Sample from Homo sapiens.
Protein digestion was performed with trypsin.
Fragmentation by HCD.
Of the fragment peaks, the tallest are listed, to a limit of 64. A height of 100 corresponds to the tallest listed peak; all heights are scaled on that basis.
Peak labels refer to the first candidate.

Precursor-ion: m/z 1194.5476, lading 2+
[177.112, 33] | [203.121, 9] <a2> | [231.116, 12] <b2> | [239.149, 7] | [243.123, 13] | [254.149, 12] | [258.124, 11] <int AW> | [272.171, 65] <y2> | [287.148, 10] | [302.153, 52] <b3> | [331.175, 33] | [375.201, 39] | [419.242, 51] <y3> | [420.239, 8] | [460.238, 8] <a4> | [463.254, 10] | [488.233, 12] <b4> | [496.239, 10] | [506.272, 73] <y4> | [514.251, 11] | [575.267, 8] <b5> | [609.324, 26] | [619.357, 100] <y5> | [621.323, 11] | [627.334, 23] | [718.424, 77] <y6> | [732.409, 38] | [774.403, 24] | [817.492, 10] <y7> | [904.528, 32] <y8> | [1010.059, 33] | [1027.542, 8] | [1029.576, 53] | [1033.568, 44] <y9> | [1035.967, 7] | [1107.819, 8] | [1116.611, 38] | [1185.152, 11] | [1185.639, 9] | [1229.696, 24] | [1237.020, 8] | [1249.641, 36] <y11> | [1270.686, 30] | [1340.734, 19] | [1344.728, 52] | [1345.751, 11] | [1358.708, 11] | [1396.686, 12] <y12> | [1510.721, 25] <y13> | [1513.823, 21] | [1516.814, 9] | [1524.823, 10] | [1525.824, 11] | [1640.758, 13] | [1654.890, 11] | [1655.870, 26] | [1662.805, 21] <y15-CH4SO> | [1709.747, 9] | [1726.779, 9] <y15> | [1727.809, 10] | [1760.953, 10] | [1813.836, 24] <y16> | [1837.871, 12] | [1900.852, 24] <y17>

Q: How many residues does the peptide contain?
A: 21 amino acid residues.

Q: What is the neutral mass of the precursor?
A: The calculation (m/z − 1.00728) × 2 returns 2387.081 Da.

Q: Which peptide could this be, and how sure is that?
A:
1) MVAWSSSENM[Oxidation]SEESVVLSFPR - 99%

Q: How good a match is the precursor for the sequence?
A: The expected m/z is 1194.5460, making the error +1.4 ppm.

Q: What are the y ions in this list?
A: y2, y3, y4, y5, y6, y7, y8, y9, y11, y12, y13, y15, y16 and y17.

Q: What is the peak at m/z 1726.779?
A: m/z 1726.779 = y15; the last 15 residues (SENMSEESVVLSFPR), charge 1+.